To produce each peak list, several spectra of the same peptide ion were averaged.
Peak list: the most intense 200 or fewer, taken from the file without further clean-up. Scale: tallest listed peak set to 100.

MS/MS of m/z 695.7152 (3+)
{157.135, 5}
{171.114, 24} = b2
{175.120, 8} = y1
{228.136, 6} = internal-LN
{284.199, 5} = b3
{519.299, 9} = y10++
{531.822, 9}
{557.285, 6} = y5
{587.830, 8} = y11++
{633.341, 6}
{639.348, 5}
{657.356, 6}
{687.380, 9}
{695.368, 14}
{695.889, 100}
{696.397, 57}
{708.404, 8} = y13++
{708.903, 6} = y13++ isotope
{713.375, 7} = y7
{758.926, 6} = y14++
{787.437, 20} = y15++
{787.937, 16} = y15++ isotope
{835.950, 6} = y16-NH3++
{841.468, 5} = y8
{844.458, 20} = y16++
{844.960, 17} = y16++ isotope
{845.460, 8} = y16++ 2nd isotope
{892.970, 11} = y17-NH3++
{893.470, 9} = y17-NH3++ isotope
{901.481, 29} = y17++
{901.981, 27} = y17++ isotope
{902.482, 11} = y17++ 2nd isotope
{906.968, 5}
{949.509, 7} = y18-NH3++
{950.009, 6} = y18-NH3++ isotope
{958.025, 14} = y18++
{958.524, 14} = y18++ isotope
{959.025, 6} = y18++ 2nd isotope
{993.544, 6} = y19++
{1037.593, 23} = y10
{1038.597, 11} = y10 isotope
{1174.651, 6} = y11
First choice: VALNNGTLQHPVKGVHTGSR, 99%
Mods: none; Backbone bonds with an ion: 13 of 19; Protein match: Small ribosomal subunit protein uS5 (rpsE, P0A7W1); Protein positions: 74-93; Protein's organism: Escherichia coli; Order not fixed by the main ion series: L8-Q9, P11-V12, G14-V15, H16-S19

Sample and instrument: The sample derives from Escherichia coli. Fragmented using HCD.